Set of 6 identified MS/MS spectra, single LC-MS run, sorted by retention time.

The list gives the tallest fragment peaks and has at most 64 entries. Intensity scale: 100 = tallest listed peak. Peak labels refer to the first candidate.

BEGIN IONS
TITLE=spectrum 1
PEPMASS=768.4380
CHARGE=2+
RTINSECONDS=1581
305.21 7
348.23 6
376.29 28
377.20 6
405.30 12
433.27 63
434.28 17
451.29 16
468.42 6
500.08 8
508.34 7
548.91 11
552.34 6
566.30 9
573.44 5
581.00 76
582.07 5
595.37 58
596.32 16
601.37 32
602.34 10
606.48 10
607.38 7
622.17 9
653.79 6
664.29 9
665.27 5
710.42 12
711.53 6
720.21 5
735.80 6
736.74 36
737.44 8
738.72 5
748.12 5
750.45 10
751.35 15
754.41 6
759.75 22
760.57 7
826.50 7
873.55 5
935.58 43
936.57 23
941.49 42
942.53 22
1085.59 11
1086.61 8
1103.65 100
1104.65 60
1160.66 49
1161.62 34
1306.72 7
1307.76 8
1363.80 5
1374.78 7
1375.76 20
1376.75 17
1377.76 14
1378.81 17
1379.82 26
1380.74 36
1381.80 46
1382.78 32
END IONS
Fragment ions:
a1 405.30
b1 433.27
y1 451.29
y6++ 468.42
y2 508.34
y8++ 552.34
a3 573.44
y3 595.37
y3 isotope 596.32
b3 601.37
b3 isotope 602.34
y4 710.42
y4 isotope 711.53
parent-H2O++ 759.75
b5 826.50
y6 935.58
y6 isotope 936.57
b6 941.49
b6 isotope 942.53
b8 1085.59
y8 1103.65
y8 isotope 1104.65
Candidate: [TMTpro]-QPAPQDSGK[TMTpro] - 0.99

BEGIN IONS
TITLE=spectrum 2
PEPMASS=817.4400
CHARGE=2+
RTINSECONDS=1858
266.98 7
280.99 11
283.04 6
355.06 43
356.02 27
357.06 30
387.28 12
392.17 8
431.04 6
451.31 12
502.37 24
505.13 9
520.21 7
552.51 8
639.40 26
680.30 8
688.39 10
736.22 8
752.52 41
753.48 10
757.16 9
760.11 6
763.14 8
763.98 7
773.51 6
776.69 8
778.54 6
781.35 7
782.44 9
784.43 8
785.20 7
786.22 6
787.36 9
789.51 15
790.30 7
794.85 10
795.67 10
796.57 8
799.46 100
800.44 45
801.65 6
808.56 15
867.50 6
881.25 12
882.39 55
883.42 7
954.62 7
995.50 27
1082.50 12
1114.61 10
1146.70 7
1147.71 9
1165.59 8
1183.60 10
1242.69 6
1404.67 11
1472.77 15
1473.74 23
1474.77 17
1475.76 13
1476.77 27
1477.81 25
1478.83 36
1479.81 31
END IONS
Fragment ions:
b1 392.17
y1 451.31
b2-H2O 502.37
b2 520.21
y2 552.51
y3 639.40
b3 680.30
y4 752.52
y4 isotope 753.48
parent-H2O++ 808.56
y5 867.50
b5 882.39
b5 isotope 883.42
y6 954.62
b6 995.50
b7 1082.50
y7 1114.61
b8-H2O 1165.59
b8 1183.60
y8 1242.69
Candidate: [TMTpro]-SQC[Carbamidomethyl]SDISTK[TMTpro] - 0.99

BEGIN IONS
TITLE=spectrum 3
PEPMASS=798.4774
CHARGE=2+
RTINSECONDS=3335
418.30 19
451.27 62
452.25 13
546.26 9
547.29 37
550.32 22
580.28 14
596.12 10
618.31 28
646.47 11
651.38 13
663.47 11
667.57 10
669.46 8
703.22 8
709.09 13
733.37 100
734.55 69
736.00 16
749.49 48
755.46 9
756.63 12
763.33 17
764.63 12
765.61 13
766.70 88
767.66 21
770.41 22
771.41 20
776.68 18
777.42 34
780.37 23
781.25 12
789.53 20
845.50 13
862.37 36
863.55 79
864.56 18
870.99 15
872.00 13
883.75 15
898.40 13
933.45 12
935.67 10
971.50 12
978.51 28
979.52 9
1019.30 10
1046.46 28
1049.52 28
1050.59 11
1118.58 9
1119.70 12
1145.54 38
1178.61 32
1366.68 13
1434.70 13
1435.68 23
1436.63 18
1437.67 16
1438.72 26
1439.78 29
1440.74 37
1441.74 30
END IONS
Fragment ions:
b1 418.30
y1 451.27
y1 isotope 452.25
b2 547.29
y2 550.32
b3 618.31
y3 663.47
b4 733.37
parent-H2O++ 789.53
y5-H2O 845.50
b5 862.37
y5 863.55
y5 isotope 864.56
b6 933.45
y6 978.51
y6 isotope 979.52
b7 1046.46
y7 1049.52
y7 isotope 1050.59
b8 1145.54
y8 1178.61
Candidate: [TMTpro]-IEAN[Deamidated]EALVK[TMTpro] - 0.99

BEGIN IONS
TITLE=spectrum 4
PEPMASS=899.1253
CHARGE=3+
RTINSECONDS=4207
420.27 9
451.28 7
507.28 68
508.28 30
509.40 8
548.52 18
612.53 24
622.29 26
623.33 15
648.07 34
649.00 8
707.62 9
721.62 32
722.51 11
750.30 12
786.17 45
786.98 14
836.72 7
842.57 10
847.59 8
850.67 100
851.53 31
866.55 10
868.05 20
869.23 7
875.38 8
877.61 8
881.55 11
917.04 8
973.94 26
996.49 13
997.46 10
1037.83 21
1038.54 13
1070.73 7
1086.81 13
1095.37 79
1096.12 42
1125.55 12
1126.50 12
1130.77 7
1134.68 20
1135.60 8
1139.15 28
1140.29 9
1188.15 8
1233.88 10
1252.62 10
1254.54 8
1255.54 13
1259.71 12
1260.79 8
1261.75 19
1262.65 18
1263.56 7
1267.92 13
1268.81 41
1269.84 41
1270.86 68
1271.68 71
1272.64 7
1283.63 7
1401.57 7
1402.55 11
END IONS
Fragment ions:
b1 420.27
y4 507.28
y4 isotope 508.28
b4++ 548.52
b5++ 612.53
y5 622.29
b6++ 648.07
b7++ 721.62
y6 750.30
b8++ 786.17
b9++ 850.67
b11++ 973.94
y8 996.49
y8 isotope 997.46
b12++ 1037.83
b13++ 1095.37
y9 1125.55
b14++ 1130.77
y10 1254.54
y11 1401.57
Candidate: [TMTpro]-DK[TMTpro]NEQAFEEVFQN[Deamidated]ANFR - 0.85 / [TMTpro]-DK[TMTpro]NEQAFEEVFQNAN[Deamidated]FR - 0.10

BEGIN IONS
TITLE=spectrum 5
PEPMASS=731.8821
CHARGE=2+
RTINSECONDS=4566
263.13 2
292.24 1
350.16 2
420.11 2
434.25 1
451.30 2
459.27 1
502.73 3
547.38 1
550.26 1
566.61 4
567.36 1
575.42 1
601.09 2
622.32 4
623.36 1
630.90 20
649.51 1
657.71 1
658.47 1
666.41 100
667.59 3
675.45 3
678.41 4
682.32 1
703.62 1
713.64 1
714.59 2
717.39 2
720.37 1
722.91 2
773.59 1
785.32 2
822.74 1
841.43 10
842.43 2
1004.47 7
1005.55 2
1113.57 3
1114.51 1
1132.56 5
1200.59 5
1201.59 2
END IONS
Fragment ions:
y5 622.32
y5 isotope 623.36
b7++ 630.90
b3 678.41
y6 785.32
b4 841.43
b4 isotope 842.43
b5 1004.47
b5 isotope 1005.55
b6 1132.56
Candidate: [TMTpro]-EIMYYQQAL - 0.90

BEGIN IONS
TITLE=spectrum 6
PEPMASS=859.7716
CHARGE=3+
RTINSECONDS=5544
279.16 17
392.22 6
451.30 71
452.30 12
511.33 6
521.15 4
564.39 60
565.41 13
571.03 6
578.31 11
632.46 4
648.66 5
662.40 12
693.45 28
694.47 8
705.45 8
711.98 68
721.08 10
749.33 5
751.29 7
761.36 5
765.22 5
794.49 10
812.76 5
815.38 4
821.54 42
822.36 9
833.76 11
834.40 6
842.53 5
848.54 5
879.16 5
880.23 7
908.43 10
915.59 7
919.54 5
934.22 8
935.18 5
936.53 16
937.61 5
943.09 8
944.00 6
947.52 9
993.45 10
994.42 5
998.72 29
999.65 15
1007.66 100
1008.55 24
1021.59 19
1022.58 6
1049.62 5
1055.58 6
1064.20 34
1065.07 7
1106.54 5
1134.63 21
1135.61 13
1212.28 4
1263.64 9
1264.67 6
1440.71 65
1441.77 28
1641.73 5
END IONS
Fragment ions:
b1 392.22
y1 451.30
y1 isotope 452.30
y2 564.39
y2 isotope 565.41
b2 578.31
b8++ 632.46
y3 693.45
y3 isotope 694.47
b4 794.49
y4 821.54
y4 isotope 822.36
b12++ 879.16
b5 908.43
y5-NH3 919.54
y5 936.53
y5 isotope 937.61
a6 993.45
b14-H2O++ 998.72
b14++ 1007.66
b6 1021.59
b6 isotope 1022.58
y6 1049.62
b15++ 1064.20
b7 1134.63
b7 isotope 1135.61
b8 1263.64
b8 isotope 1264.67
b11 1641.73
Candidate: [TMTpro]-SWDTNLIEC[Trioxidation]NLDQELK[TMTpro] - 0.85

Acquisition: The sample was prepared from Homo sapiens. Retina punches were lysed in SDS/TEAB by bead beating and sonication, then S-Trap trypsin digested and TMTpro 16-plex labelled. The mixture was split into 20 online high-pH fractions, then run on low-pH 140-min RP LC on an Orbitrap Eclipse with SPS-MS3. Sample details: material: retina (macular punch inferior to fovea); mixed in multiplex: post-mortem interval 12 h and 18 h, 7 donors; fraction: high pH fraction 22% acetonitrile. The protease used was trypsin. Run on Orbitrap Eclipse, fragmented with CID. Fragments were measured at unit resolution, so match them within 0.5 m/z.